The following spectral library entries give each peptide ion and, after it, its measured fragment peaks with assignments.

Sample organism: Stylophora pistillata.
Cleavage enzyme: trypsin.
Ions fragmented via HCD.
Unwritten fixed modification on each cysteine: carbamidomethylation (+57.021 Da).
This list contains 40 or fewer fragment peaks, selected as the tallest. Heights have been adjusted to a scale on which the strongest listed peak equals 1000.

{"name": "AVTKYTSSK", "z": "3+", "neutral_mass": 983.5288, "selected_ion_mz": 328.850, "mz_values": [120.081, 129.102, 130.087, 136.076, 143.118, 147.113, 157.133, 171.112, 171.149, 173.128, 174.992, 175.119, 176.989, 185.129, 185.165, 201.123, 212.138, 230.150, 234.144, 244.165, 252.996, 272.171, 306.014, 310.238, 321.176, 348.681, 351.683, 357.194, 395.198, 407.718, 422.224, 443.723, 444.284, 458.301, 543.318, 565.300, 567.276, 585.287, 713.383, 814.423], "intensity_values": [78, 1000, 97, 353, 797, 184, 59, 166, 71, 75, 292, 128, 157, 56, 114, 147, 62, 153, 113, 124, 59, 141, 51, 92, 156, 64, 74, 118, 70, 223, 170, 61, 81, 60, 76, 49, 127, 665, 110, 55], "label": ["", "y1-H2O", "y1-NH3", "Imm-Y", "a2", "y1", "", "b2", "", "int. VT-CO", "", "", "", "", "", "int. VT", "int. TK-H2O", "int. TK", "y2", "a3", "", "", "", "", "y3", "y6-NH3++", "", "y6++", "", "y7++", "y4", "", "", "", "", "", "y5-H2O", "y5", "y6", "y7"]}
Match probability: 99%

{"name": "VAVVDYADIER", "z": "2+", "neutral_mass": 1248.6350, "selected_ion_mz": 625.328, "mz_values": [120.081, 129.102, 130.087, 136.076, 143.118, 147.113, 157.133, 171.113, 173.128, 175.071, 175.119, 199.180, 201.123, 203.102, 215.139, 235.108, 263.103, 270.145, 270.181, 288.203, 303.404, 416.264, 503.295, 529.350, 600.386, 677.397, 700.407, 728.445, 766.374, 832.486, 833.489, 857.486, 881.400, 933.500, 960.536, 961.538, 980.468, 986.523, 1050.606, 1079.535], "intensity_values": [602, 649, 146, 594, 232, 349, 148, 545, 172, 158, 471, 149, 244, 164, 162, 1000, 297, 154, 215, 162, 357, 230, 162, 200, 346, 157, 205, 356, 286, 163, 328, 377, 464, 164, 186, 478, 389, 338, 147, 171], "label": ["", "", "", "Imm-Y", "a2", "", "", "b2", "", "", "y1", "", "", "", "", "", "", "", "b3", "", "", "", "", "", "", "", "", "", "y6", "", "", "", "y7", "", "", "", "y8", "", "", "y9"]}
Match probability: 99%

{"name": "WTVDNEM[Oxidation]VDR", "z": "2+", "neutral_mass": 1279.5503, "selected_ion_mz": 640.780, "mz_values": [120.081, 127.181, 127.190, 127.200, 129.102, 130.065, 136.076, 143.118, 159.077, 159.091, 171.113, 173.129, 175.119, 200.103, 260.140, 270.123, 271.107, 288.133, 290.147, 303.435, 369.188, 608.297, 715.340, 731.377, 738.319, 744.396, 779.337, 795.380, 830.359, 867.361, 877.325, 894.358, 900.481, 929.428, 993.434, 996.400, 1030.475, 1080.505, 1094.470, 1109.500], "intensity_values": [394, 100, 93, 101, 141, 409, 413, 377, 100, 1000, 232, 107, 504, 144, 154, 259, 125, 285, 132, 183, 105, 114, 137, 245, 97, 302, 132, 107, 418, 263, 104, 645, 114, 491, 752, 346, 407, 94, 417, 295], "label": ["", "", "", "", "", "", "", "", "", "Imm-W", "", "", "y1", "", "a2", "b2-H2O", "", "b2", "y2", "", "b3-H2O", "", "y6-CH4SO", "", "", "", "y6", "", "y7-CH4SO", "", "y7-NH3", "y7", "", "y8-CH4SO", "y8", "", "y9-CH4SO", "", "y9", ""]}
Match probability: 99%

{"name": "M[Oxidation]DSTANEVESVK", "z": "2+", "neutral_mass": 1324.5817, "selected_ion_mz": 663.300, "mz_values": [129.102, 130.086, 136.076, 147.112, 175.119, 191.085, 199.071, 203.102, 217.061, 231.097, 245.057, 258.144, 263.069, 276.156, 286.104, 299.138, 303.378, 332.092, 333.213, 350.101, 388.185, 433.137, 462.256, 561.325, 563.284, 594.774, 599.279, 631.298, 645.318, 654.293, 690.368, 804.408, 875.443, 976.493, 987.516, 1008.358, 1045.513, 1063.523, 1178.551, 1188.543], "intensity_values": [360, 229, 559, 562, 166, 152, 372, 184, 274, 296, 119, 141, 1000, 86, 141, 144, 98, 79, 257, 201, 127, 85, 276, 304, 145, 141, 212, 189, 143, 158, 180, 582, 605, 568, 157, 288, 174, 666, 256, 139], "label": ["y1-H2O", "y1-NH3", "", "y1", "", "", "b2-CH4SO", "", "", "", "b2-H2O", "", "b2", "", "b3-CH4SO", "", "", "b3-H2O", "y3", "b3", "", "b4-H2O", "y4", "y5", "", "", "", "prec-CH4SO++", "", "prec-H2O++", "y6", "y7", "y8", "y9", "", "", "y10-H2O", "y10", "y11", ""]}
Match probability: 99%

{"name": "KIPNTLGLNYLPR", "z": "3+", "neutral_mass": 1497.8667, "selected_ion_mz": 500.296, "mz_values": [120.081, 129.102, 130.086, 136.075, 143.117, 147.112, 157.133, 171.113, 173.128, 175.119, 185.164, 199.180, 201.123, 212.103, 242.186, 250.118, 255.145, 272.171, 295.140, 301.186, 313.150, 385.254, 396.224, 426.233, 482.274, 483.256, 536.320, 537.304, 548.318, 554.331, 641.363, 645.335, 662.361, 673.327, 724.437, 773.418, 775.448, 815.441, 832.467, 951.571], "intensity_values": [539, 1000, 119, 460, 177, 238, 132, 108, 87, 305, 93, 106, 143, 151, 98, 91, 181, 546, 120, 265, 274, 399, 89, 131, 101, 275, 124, 152, 559, 353, 117, 180, 849, 102, 283, 98, 91, 335, 764, 91], "label": ["", "", "", "Imm-Y", "int. LG-CO", "", "", "int. LG", "", "y1", "", "", "", "int. PN", "b2", "", "y2-NH3", "y2", "int. PNT-H2O", "", "int. PNT", "y3", "", "int. IPNT", "", "int. PNTLG", "b5-H2O", "b5-NH3", "y4", "b5", "", "y5-NH3", "y5", "", "b7", "", "y6", "y7-NH3", "y7", "b9"]}
Match probability: 99%

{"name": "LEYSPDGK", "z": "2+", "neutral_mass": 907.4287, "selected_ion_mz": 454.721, "mz_values": [120.081, 129.103, 130.086, 133.061, 136.076, 147.113, 197.129, 204.134, 213.087, 215.116, 215.139, 215.162, 219.116, 227.066, 235.144, 243.133, 244.093, 247.111, 251.104, 303.430, 398.204, 405.751, 416.214, 423.272, 436.715, 485.237, 494.266, 503.247, 529.334, 593.335, 600.373, 647.373, 648.296, 663.420, 664.370, 666.308, 697.348, 777.341, 778.327, 795.353], "intensity_values": [117, 254, 99, 254, 211, 162, 48, 427, 50, 39, 1000, 37, 171, 101, 49, 498, 189, 38, 39, 146, 218, 208, 840, 42, 44, 40, 47, 318, 38, 106, 169, 47, 103, 140, 244, 801, 40, 152, 38, 312], "label": ["", "y1-H2O", "y1-NH3", "", "Imm-Y", "y1", "", "y2", "int. PD", "", "a2", "", "", "", "", "b2", "", "", "int. YS", "", "y4-H2O", "", "y4", "", "", "y5-H2O", "", "y5", "", "", "", "", "y6-H2O", "", "", "y6", "", "y7-H2O", "y7-NH3", "y7"]}
Match probability: 99%